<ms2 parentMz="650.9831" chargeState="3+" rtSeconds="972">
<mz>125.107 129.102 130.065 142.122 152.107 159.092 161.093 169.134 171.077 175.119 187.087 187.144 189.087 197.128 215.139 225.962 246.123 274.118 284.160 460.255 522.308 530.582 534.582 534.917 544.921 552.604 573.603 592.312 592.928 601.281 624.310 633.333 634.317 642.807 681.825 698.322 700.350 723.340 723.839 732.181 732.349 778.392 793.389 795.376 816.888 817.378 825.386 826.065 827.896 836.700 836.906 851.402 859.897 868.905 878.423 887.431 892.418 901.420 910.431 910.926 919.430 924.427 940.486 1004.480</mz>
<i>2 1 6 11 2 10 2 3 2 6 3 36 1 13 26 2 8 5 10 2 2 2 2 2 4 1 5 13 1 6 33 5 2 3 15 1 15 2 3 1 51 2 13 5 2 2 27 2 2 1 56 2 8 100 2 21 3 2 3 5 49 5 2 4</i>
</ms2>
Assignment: ITSWTDSRPEQSM[+15.9949]IQR (0.99)
Mods: oxidation on M13; Chemical formula: C81H131N25O29S; Monoisotopic mass: 1949.9265 Da; Explained intensity: 85%; Backbone bonds with an ion: 9 of 15; Protein's organism: Scophthalmus maximus; Residues whose order the peaks leave open: S7-R8, P9-E10, Q11-Q15
Peak assignments: imm. W at 159.092 | internal TS-CO at 161.093 | internal TS-H2O at 171.077 | y1 at 175.119 | a2 at 187.144 | internal TS at 189.087 | b2-H2O at 197.128 | b2 at 215.139 | internal SW-CO at 246.123 | internal SW at 274.118 | b3-H2O at 284.160 | y10-CH4SO²⁺ at 592.312 | y10²⁺ at 624.310 | y11²⁺ at 681.825 | y12-CH4SO²⁺ at 700.350 | y12-H2O²⁺ at 723.340 | y12-NH3²⁺ at 723.839 | y12²⁺ at 732.349 | y6 at 778.392 | y13-CH4SO²⁺ at 793.389 | y13²⁺ at 825.386 | y14-CH4SO²⁺ at 836.906 | y14-H2O²⁺ at 859.897 | y14²⁺ at 868.905 | y15-CH4SO²⁺ at 887.431 | y15-H2O²⁺ at 910.431 | y15-H2O²⁺ 13C at 910.926 | y15²⁺ at 919.430 | y8-CH4SO at 940.486 | y8 at 1004.480

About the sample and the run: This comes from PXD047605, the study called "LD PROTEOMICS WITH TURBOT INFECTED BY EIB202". The sample was taken from Scophthalmus maximus. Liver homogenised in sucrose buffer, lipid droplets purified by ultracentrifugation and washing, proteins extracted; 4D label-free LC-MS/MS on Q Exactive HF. Sample conditions: material: liver lipid droplets; time: 48 hours post-injection; treatment: PBS injection (control). Proteolytic enzyme: trypsin. Note that the data were acquired on Q Exactive HF with HCD fragmentation.